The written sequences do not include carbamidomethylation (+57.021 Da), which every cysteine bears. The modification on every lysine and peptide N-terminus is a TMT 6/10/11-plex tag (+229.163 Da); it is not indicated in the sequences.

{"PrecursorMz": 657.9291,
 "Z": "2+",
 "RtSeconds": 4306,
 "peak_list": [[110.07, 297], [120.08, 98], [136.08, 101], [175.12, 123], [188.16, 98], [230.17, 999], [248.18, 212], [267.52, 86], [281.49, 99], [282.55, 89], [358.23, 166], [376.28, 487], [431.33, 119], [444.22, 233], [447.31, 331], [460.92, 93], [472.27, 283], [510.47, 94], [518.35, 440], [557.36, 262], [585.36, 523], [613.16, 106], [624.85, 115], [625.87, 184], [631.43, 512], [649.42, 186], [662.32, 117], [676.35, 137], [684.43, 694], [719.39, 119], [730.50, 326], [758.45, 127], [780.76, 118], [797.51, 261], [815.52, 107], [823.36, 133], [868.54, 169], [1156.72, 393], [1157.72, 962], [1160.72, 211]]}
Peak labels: whole tag 230.17; b5 684.43; b4 585.36; y4 631.43; y1 376.28; y3 518.35; y2 447.31; y5 730.50; a4 557.36; b6 797.51; p-NH3++ 649.42; b7 868.54
Peptide candidates: {"AIGNVIAAK": 0.95}
Molecular formula: C54[13C]8H109N13[15N]2O15 | Monoisotopic mass: 1313.8437 Da | Precursor mass error: -0.0 ppm | Explained intensity: 51% | Species: Felis catus | Observed mass: 1313.844 Da | Residues whose order the peaks leave open: A1-N4

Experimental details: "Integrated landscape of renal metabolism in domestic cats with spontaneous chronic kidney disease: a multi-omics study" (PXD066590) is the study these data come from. The biological source of the sample is Felis catus. Conditions of this sample: material: kidney cortex. Cleaved with trypsin. Acquisition was done on Orbitrap Fusion Lumos.